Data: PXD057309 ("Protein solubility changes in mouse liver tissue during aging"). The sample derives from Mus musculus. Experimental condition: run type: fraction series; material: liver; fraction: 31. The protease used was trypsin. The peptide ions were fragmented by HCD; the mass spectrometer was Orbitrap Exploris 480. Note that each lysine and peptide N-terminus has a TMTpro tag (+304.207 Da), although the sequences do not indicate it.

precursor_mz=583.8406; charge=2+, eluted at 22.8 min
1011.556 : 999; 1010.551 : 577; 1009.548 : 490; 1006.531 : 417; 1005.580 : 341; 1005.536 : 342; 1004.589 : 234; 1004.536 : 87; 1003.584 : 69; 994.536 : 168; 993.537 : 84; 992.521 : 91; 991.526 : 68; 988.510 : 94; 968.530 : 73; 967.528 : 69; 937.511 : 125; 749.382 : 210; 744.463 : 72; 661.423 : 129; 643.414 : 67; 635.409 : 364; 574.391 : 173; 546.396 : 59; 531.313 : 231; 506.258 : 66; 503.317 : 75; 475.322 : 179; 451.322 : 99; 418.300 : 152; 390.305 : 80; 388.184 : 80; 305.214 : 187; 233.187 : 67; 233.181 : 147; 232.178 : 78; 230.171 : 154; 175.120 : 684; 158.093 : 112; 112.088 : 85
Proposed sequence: LGVSTTER
How sure: confident
PTMs: only the fixed ones; Calculated monoisotopic mass: 1165.6627 Da; Error: +3.3 ppm; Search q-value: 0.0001; Organism: Mus musculus; Measured neutral mass: 1165.667 Da
Peak assignments: 175.120 (y1) | 506.258 (y4) | 749.382 (y7) | 418.300 (b1) | 475.322 (b2) | 574.391 (b3) | 661.423 (b4) | 158.093 (y1-NH3) | 388.184 (y3-NH3) | 643.414 (b4-H2O) | 744.463 (b5-H2O) | 390.305 (a1) | 546.396 (a3) | 112.088 (imm. R-NH3) | 305.214 (cleaved tag)